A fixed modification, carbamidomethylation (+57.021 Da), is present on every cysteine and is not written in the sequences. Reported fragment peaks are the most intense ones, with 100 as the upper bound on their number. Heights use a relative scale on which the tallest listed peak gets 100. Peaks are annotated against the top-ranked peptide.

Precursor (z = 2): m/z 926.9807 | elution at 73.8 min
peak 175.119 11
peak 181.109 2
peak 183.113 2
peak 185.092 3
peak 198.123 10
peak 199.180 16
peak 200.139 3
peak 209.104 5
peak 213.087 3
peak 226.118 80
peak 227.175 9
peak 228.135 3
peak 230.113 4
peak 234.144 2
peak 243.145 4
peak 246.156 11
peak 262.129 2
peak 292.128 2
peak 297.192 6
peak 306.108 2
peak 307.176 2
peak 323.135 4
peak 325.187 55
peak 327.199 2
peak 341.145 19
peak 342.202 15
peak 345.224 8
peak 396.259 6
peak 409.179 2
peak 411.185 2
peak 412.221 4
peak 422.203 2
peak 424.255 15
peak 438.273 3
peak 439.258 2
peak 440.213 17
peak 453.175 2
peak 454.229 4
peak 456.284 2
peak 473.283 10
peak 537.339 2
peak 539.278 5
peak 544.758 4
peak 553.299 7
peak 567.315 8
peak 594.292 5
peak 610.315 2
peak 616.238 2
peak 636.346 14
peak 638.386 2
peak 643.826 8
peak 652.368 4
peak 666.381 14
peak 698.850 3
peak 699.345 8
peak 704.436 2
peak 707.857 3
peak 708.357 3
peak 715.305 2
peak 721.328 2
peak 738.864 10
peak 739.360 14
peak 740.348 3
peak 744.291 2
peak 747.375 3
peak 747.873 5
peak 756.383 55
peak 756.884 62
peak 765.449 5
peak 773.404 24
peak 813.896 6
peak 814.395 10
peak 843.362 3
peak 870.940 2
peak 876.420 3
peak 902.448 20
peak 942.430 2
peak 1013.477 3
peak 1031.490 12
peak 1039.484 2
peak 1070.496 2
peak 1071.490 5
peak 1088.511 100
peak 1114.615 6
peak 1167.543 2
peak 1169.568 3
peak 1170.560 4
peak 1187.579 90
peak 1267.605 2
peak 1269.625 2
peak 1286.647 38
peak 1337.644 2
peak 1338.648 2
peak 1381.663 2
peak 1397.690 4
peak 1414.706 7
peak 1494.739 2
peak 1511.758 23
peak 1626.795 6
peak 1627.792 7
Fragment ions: y1 = 175.119, internal DP-CO = 185.092, internal PQ-CO = 198.123, a2 = 199.180, internal QV-CO = 200.139, internal DP = 213.087, internal PQ = 226.118, b2 = 227.175, internal QV = 228.135, y2 = 246.156, internal YQ = 292.128, internal PQV = 325.187, internal DPQ = 341.145, b3 = 342.202, y3 = 345.224, internal PQVV = 424.255, b4 = 439.258, internal DPQV = 440.213, internal GEEH = 453.175, internal LDPQ = 454.229, y4 = 473.283, y9^2 = 544.758, b5 = 567.315, y10^2 = 594.292, internal PQVVGE = 610.315, y5 = 636.346, a6 = 638.386, y11^2 = 643.826, b6 = 666.381, y12-H2O^2 = 698.850, y12-NH3^2 = 699.345, y12^2 = 707.857, y12^2 iso1 = 708.357, y13-H2O^2 = 747.375, y13-NH3^2 = 747.873, y13^2 = 756.383, y13^2 iso1 = 756.884, b7 = 765.449, y6 = 773.404, y14^2 = 813.896, y14^2 iso1 = 814.395, y7 = 902.448, y8-H2O = 1013.477, y8 = 1031.490, y9-H2O = 1070.496, y9-NH3 = 1071.490, y9 = 1088.511, y10-H2O = 1169.568, y10-NH3 = 1170.560, y10 = 1187.579, y11-NH3 = 1269.625, y11 = 1286.647, y12-NH3 = 1397.690, y12 = 1414.706, y13-NH3 = 1494.739, y13 = 1511.758, y14 = 1626.795, y14 iso1 = 1627.792
Peptide matches:
- ILDPQVVGEEHYQVAR: 0.99
Formula: C82H129N23O26 | Calculated monoisotopic mass: 1851.9479 Da | Mass error: -0.6 ppm | Matched intensity: 86% | Backbone bonds with an ion: 14 of 15 | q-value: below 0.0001 | From protein: ATP synthase subunit beta (atpD, Q5LNP1) | Taxon: Ruegeria pomeroyi | Measured neutral mass: 1851.947 Da | Order not shown by the fragments: none

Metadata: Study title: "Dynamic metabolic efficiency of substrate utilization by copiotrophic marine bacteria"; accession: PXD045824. The study's record names Alteromonas macleodii and Ruegeria pomeroyi DSS-3. Sample details: strain: DSS-3; material: cells; medium: glucose + acetate. Protein cleavage by trypsin. Spectra were acquired on Orbitrap Fusion.